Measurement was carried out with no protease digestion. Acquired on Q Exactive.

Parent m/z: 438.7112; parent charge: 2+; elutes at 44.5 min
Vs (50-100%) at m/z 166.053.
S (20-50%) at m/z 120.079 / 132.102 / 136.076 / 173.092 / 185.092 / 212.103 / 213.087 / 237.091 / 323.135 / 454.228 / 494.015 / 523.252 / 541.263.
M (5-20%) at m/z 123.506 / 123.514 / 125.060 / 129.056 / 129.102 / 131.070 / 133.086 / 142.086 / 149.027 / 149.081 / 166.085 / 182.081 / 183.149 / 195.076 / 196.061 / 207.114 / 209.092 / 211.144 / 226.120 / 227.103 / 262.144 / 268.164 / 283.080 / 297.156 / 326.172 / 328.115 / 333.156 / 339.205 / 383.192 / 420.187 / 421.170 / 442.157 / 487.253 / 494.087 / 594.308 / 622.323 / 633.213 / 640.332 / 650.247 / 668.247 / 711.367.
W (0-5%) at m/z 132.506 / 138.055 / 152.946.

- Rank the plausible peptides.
  DPLGASVAM[Oxidation]
Conf.: probable, 95%

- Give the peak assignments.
  166.053 y1, 237.091 y2, 213.087 b2, 326.172 b3, 383.192 b4, 454.228 b5, 541.263 b6, 640.332 b7, 711.367 b8, 173.092 y2-CH4SO, 487.253 y6-CH4SO, 195.076 b2-H2O, 523.252 b6-H2O, 622.323 b7-H2O, 185.092 a2, 268.164 int PLG, 339.205 int PLGA

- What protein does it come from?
  Probable E3 ubiquitin-protein ligase HERC1 (HERC1, Q15751), residues 3119 to 3127.